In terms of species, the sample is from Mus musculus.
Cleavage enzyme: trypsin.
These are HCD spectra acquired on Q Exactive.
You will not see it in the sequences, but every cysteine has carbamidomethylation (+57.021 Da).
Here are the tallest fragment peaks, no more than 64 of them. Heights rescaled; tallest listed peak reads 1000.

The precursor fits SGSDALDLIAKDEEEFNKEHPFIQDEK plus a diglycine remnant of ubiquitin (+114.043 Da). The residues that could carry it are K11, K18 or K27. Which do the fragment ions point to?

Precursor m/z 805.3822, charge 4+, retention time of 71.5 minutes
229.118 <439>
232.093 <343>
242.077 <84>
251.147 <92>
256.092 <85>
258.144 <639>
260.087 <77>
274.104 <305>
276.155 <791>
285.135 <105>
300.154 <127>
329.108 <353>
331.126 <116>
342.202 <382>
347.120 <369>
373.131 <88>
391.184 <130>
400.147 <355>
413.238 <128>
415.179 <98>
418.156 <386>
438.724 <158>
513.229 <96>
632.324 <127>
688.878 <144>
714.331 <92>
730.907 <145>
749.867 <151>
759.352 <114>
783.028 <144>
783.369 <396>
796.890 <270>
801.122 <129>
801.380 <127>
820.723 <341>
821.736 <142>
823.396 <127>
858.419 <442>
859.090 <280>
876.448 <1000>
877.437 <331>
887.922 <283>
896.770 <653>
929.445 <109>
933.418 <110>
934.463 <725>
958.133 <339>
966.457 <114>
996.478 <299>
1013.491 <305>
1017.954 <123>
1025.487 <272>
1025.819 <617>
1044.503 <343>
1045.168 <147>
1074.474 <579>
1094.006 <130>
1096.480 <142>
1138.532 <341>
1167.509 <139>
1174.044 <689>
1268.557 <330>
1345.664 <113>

The modification is located at K18, i.e. SGSDALDLIAKDEEEFNK(+114.04)EHPFIQDEK. K18 fits y11++ at 749.867, y13++ at 887.922 and y16++ at 1074.474; the alternative, K11, fails to. A modification at K18 accounts for y2 at 276.155, y7 at 876.448 and y8 at 1013.491, whereas one at K27 does not.

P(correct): 0.99
Fragment matches: int LD 229.118, b3 232.093, int GSD-H2O 242.077, int SDA-H2O 256.092, y2-H2O 258.144, int GSD 260.087, int SDA 274.104, y2 276.155, int DAL 300.154, b4-H2O 329.108, int GSDA 331.126, int LDL 342.202, b4 347.120, y3 391.184, b5-H2O 400.147, int ALDL 413.238, int DALD 415.179, b5 418.156, y7++ 438.724, b6-H2O 513.229, y5 632.324, b14-NH3++ 714.331, y11++ 749.867, b8 759.352, y18+++ 783.028, y18+++ isotope 783.369, parent-NH3++++ 801.122, parent-NH3++++ isotope 801.380, y19+++ 820.723, y12++ 823.396, y20+++ 858.419, y7 876.448, y13++ 887.922, y21+++ 896.770, y22+++ 934.463, y23+++ 958.133, y24+++ 996.478, y8 1013.491, y25+++ 1025.487, y25+++ isotope 1025.819, y26+++ 1044.503, y16++ 1074.474, y17++ 1138.532, y18++ 1174.044